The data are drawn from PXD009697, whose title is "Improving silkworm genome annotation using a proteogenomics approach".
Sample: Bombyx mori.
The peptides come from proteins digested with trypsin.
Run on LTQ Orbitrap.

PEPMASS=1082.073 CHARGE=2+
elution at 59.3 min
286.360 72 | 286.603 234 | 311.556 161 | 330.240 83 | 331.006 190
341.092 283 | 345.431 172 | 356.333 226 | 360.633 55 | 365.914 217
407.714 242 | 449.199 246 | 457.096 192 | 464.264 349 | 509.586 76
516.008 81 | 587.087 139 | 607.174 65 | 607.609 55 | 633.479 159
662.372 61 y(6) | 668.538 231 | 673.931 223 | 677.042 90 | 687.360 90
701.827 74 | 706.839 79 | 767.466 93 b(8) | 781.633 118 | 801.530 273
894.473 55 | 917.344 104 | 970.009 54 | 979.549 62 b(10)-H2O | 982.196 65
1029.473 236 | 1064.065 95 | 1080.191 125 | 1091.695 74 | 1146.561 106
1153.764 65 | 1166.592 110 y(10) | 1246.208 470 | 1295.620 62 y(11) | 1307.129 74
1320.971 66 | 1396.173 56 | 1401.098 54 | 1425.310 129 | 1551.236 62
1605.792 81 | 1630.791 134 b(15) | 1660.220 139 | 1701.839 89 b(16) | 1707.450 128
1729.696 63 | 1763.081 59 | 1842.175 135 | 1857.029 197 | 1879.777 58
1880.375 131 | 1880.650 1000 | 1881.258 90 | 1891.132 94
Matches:
  N[+0.9840]LLAIAAVTEVEFEEATTIK (55%)
Precursor neutral mass: 2162.131 Da